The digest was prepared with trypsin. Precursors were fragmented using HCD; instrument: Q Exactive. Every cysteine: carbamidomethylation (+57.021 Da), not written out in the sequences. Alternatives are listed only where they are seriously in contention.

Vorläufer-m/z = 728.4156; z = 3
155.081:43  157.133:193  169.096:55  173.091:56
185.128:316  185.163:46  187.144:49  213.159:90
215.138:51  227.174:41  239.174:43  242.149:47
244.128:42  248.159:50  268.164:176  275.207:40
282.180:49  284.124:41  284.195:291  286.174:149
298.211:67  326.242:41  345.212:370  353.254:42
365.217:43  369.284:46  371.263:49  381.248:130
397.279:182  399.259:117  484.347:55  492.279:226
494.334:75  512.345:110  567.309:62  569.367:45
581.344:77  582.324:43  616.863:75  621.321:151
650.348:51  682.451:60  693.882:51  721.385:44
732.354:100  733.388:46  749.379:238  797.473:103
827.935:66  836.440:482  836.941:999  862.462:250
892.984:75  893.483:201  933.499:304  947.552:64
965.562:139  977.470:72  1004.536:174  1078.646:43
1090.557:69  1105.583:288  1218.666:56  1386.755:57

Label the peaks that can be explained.
248.159 [y2]; 345.212 [y3]; 492.279 [y4]; 621.321 [y5]; 749.379 [y6]; 862.462 [y7]; 933.499 [y8]; 1004.536 [y9]; 1105.583 [y10]; 1218.666 [y11]; 1386.755 [y13]; 693.882 [y13^2]; 836.440 [y16^2]; 892.984 [y17^2]; 185.128 [b2]; 286.174 [b3]; 399.259 [b4]; 512.345 [b5]; 569.367 [b6]; 682.451 [b7]; 797.473 [b8]; 965.562 [b10]; 1078.646 [b11]; 732.354 [y6-NH3]; 827.935 [y16-NH3^2]; 268.164 [b3-H2O]; 381.248 [b4-H2O]; 494.334 [b5-H2O]; 947.552 [b10-H2O]; 157.133 [a2]; 371.263 [a4]; 484.347 [a5]; 155.081 [int(AT-H2O)]; 169.096 [int(PA)]; 173.091 [int(AT)]; 187.144 [int(TL-CO)]; 215.138 [int(TL)]; 227.174 [int(LL)]; 242.149 [int(LQ)]; 244.128 [int(TAA)]; 282.180 [int(PAI)]; 284.124 [int(DPA)]; 284.195 [int(LLG)]; 397.279 [int(LLGL)]

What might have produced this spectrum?
LATLLGLDPAITAALQEFPTK
Confidence: 0.99
Other possibilities: none found

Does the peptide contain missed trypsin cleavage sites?
No missed sites.

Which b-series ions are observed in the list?
b2, b3, b4, b5, b6, b7, b8, b10 and b11.